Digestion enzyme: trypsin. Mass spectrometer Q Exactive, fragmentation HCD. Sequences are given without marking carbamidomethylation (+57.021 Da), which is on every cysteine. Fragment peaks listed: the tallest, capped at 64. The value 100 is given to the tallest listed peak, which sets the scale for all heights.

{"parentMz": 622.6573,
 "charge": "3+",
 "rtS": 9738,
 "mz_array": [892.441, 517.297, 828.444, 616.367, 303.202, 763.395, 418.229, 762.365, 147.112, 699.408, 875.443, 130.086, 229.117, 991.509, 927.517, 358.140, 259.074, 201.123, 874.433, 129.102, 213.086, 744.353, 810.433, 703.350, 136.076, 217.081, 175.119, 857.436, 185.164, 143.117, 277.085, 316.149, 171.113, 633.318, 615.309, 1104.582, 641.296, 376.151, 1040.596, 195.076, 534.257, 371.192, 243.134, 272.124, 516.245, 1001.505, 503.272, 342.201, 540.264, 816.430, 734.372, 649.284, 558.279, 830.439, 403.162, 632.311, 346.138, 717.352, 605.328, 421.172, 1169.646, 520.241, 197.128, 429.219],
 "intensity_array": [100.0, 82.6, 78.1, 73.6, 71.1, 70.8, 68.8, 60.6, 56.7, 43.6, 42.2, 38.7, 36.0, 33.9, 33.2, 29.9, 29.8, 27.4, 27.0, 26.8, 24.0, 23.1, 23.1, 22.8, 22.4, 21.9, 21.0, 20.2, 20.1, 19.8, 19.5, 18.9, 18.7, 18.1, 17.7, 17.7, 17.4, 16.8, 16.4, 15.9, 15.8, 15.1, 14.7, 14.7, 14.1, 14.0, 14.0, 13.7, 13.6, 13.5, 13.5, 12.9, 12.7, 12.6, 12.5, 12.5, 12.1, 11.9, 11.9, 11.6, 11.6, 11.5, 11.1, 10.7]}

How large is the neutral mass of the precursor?
In daltons, 1864.950, from (m/z − 1.00728) × 3.

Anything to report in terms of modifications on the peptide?
Reportable modification: yes; deamidation on Q10 and oxidation on M11.

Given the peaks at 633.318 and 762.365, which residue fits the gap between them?
The gap amounts to 129.047; the matching residue is glutamate (E) at residue mass 129.043.

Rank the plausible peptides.
LGFSEVELVQ(+0.98)M(+15.99)VVDGVK
Estimated confidence: secure

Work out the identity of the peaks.
129.102 y1-H2O, 130.086 y1-NH3, 143.117 a2, 147.112 y1, 171.113 b2, 201.123 internal EV-CO, 217.081 internal SE, 229.117 internal EV, 243.134 internal EL, 272.124 internal VDG, 277.085 internal Q(+0.98)M(+15.99), 303.202 y3, 316.149 internal SEV, 342.201 internal VEL, 371.192 internal VVDG, 376.151 internal VQ(+0.98)M(+15.99), 418.229 y4, 421.172 internal GFSE, 516.245 b5-H2O, 517.297 y5, 534.257 b5, 605.328 a6, 615.309 b6-H2O, 616.367 y6, 633.318 b6, 734.372 a7, 744.353 b7-H2O, 762.365 b7, 763.395 y7, 828.444 y8-CH4SO, 857.436 b8-H2O, 874.433 y8-H2O, 875.443 b8, 892.441 y8, 927.517 y9-CH4SO, 991.509 y9, 1040.596 y10-CH4SO, 1104.582 y10

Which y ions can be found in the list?
y1, y3, y4, y5, y6, y7, y8, y9 and y10.